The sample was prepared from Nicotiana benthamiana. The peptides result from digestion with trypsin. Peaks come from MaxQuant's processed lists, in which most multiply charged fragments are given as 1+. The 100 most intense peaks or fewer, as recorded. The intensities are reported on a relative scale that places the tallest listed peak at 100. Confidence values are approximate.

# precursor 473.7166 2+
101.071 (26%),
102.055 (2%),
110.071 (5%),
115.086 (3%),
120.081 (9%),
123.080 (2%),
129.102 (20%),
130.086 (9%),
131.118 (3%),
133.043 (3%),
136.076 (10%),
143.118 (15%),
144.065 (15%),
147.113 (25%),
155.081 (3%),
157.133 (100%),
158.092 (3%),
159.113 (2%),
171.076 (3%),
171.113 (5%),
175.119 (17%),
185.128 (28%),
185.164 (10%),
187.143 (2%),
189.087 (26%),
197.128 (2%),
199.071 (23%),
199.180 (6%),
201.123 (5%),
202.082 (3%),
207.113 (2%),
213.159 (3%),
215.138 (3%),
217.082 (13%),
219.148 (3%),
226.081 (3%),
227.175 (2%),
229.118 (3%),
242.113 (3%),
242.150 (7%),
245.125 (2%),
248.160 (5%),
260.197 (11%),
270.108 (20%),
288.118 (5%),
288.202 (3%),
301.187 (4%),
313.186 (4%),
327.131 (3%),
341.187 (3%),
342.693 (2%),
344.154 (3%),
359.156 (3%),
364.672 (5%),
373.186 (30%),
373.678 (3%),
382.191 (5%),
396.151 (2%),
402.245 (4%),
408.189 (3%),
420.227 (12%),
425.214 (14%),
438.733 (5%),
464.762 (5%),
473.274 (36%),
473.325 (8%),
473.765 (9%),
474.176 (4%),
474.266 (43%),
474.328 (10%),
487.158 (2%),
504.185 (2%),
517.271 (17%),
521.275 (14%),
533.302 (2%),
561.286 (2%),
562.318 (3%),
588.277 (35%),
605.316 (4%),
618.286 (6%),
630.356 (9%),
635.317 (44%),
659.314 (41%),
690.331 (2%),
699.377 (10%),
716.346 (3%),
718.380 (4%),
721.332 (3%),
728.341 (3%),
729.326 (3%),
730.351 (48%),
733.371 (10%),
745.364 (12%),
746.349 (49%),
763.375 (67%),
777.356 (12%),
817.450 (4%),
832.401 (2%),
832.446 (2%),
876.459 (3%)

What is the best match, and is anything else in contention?
DTAAYYSR (confident)

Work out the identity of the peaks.
imm(Y) 136.076 | y1-NH3 158.092 | y1 175.119 | a2 189.087 | b2-H2O 199.071 | b2 217.082 | y2-NH3 245.125 | b3-H2O 270.108 | b3 288.118 | b4 359.156 | y3-NH3 408.189 | y3 425.214 | y4 588.277 | y5 659.314 | y6 730.351

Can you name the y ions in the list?
y1, y3, y4, y5 and y6.

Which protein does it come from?
Cullin-1 (LOC104229650, A0A1U7WKX4, Nicotiana sylvestris), residues 200 to 207; the same sequence is also encoded elsewhere (other genes: 7).